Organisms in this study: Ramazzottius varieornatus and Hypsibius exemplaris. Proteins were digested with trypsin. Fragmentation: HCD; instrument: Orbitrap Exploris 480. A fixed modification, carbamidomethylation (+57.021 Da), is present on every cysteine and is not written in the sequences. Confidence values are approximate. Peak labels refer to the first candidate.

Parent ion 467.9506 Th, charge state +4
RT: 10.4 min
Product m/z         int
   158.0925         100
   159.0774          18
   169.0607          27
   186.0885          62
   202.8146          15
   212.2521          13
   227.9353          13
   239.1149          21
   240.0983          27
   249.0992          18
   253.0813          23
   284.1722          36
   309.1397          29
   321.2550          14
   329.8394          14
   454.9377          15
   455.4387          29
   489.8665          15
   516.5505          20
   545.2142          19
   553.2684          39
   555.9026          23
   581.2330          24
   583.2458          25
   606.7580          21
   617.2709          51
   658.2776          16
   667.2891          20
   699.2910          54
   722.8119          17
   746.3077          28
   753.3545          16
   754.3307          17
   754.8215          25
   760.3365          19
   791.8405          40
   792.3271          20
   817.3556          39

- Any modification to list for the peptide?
  Yes, the peptide bears oxidation on M14.

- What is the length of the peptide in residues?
  The peptide has 17 residues.

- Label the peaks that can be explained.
  284.1722: y2+
617.2709: y5+
309.1397: y5++
746.3077: y6+
817.3556: y7+
699.2910: y12++
791.8405: y14++
186.0885: b2+
658.2776: b7+
753.3545: y7-CH4SO+
667.2891: y12-CH4SO++
754.8215: y13-NH3++
169.0607: b2-NH3+
158.0925: a2+
159.0774: int. TG

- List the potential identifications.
  NATGQGEHEQAEGM(+15.99)EHK
Reliability: high
Next best: n/a